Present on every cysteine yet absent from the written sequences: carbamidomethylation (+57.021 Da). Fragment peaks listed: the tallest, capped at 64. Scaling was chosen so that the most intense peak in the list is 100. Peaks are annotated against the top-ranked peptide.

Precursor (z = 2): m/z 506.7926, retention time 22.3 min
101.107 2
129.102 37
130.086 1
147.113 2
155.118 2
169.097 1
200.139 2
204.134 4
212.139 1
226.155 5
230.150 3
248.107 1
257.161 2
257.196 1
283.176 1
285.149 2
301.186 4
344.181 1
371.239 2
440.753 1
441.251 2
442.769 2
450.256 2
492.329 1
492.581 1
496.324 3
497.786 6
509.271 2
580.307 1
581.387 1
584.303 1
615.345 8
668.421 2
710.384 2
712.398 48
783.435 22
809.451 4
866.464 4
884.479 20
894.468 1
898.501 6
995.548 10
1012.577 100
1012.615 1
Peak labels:
- a1+, 101.107
- y1-H2O+, 129.102
- y1-NH3+, 130.086
- y1+, 147.113
- internal AP, 169.097
- y2+, 204.134
- b2-H2O+, 212.139
- b2+, 230.150
- b3-H2O+, 283.176
- b3+, 301.186
- precursor-H2O++, 497.786
- internal PPGSAV, 509.271
- y7+, 615.345
- b8+, 710.384
- y8+, 712.398
- y9+, 783.435
- b9+, 809.451
- b10+, 866.464
- y10+, 884.479
- precursor+, 1012.577
Possible sequences: {"KTAPPGSAVGK": "high"}
Modified residues: none
Elemental formula: C44H77N13O14
Calculated mass: 1011.5713 Da
Cleavages seen: 7 of 10
Species: Homo sapiens
Residues whose order the peaks leave open: P5-A8

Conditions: The origin of the sample is Homo sapiens. The peptides went into the measurement without being digested by a protease. Recorded on Orbitrap Fusion Lumos.